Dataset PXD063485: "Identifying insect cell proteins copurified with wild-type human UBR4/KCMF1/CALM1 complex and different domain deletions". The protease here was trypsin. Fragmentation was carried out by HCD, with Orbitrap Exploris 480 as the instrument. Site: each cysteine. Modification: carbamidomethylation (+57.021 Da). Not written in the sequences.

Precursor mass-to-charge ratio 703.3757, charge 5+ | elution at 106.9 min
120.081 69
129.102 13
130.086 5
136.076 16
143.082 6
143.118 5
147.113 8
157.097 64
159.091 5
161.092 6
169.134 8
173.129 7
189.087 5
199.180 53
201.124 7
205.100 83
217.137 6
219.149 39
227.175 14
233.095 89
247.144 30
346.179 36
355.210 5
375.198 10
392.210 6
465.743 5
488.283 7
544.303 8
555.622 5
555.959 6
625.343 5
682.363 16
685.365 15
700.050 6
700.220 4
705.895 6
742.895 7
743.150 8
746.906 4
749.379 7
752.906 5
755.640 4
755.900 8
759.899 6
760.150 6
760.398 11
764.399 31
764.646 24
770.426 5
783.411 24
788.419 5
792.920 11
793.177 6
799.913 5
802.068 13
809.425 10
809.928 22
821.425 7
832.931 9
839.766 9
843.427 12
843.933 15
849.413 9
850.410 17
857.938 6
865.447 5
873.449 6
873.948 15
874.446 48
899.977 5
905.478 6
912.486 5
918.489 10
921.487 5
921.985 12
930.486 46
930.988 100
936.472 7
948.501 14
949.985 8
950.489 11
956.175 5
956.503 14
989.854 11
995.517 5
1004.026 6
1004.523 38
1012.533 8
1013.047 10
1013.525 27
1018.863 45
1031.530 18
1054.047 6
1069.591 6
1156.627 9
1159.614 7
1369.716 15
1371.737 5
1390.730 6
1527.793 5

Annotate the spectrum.
147.113 = y1, 375.198 = y3, 488.283 = y4, 625.343 = y5, 682.363 = y6, 783.411 = y7, 392.210 = y7++, 930.486 = y8, 465.743 = y8++, 1031.530 = y9, 1369.716 = y12, 685.365 = y12++, 1527.793 = y14, 764.399 = y14++, 832.931 = y15++, 555.622 = y15+++, 949.985 = y17++, 956.175 = y26+++, 989.854 = y27+++, 1018.863 = y28+++, 233.095 = b2, 346.179 = b3, 129.102 = y1-H2O, 130.086 = y1-NH3, 1013.525 = y9-H2O, 205.100 = a2, 161.092 = internal-ST-CO, 173.129 = internal-IS-CO, 189.087 = internal-ST, 199.180 = internal-LI-CO, 201.124 = internal-IS, 227.175 = internal-LI, 120.081 = immonium F, 136.076 = immonium Y, 555.959 = y15+++ isotope, 950.489 = y17++ isotope, 956.503 = y26+++ isotope

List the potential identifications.
TMLISTNGSIIRLVDAYHGTPLQTFTGHLNNK
How sure: 99%
Other possibilities: none found

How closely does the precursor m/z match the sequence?
The mass error is +5.0 ppm, as the calculated m/z is 703.3722.

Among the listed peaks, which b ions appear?
b2 and b3.

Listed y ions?
y1, y3, y4, y5, y6, y7, y8, y9, y12, y14, y15, y17, y26, y27 and y28.

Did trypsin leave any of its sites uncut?
The missed-cleavage count is 1, with no cut after R12.